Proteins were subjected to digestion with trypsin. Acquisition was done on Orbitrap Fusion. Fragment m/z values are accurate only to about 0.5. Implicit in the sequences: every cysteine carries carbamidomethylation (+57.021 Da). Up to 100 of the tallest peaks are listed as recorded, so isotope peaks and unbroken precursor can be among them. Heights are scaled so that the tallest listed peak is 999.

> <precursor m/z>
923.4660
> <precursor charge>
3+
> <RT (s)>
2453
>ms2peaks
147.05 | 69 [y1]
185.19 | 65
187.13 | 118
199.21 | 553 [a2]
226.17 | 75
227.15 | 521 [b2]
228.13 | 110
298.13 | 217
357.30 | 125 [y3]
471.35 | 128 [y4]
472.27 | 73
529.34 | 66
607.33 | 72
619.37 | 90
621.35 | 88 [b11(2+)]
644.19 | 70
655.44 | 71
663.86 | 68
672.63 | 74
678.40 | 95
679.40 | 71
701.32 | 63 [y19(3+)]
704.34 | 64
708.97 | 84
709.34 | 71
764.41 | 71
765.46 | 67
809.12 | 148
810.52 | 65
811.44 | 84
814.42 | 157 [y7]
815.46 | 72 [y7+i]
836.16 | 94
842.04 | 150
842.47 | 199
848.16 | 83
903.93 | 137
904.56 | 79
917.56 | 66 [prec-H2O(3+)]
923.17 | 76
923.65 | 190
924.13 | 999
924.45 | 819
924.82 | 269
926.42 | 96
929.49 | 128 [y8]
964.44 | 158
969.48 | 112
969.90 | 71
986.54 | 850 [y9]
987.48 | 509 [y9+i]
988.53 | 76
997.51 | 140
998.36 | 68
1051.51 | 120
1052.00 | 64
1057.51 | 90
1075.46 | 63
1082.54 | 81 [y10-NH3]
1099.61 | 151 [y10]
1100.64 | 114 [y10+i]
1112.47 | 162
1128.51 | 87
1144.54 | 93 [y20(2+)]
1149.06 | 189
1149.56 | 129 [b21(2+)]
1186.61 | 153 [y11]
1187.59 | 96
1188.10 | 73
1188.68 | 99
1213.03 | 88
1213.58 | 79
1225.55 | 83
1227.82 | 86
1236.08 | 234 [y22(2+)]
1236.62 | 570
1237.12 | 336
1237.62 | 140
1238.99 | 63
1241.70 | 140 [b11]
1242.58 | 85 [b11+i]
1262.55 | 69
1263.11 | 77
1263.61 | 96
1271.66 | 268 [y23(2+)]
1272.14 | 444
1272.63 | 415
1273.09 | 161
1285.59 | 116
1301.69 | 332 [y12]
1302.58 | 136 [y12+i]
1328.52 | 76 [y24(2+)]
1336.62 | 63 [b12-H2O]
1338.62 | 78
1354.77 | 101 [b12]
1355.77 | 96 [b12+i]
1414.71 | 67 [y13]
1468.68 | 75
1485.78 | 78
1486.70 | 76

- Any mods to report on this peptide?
  No modifications to list.

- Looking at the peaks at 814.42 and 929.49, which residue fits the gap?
  The separation is 115.07, consistent with aspartate (D) at residue mass 115.03.

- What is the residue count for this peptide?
  The peptide has 25 residues.

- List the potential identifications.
  IIAPSWNTDKDLIDSIGDNNDNPIK
Confidence in the match: 0.99

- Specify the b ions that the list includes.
  b2, b11, b12 and b21.

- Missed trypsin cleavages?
  1, C-terminal to K10.

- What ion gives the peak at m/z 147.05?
  m/z 147.05 is due to y1, that is, the last residue (K), charge 1+.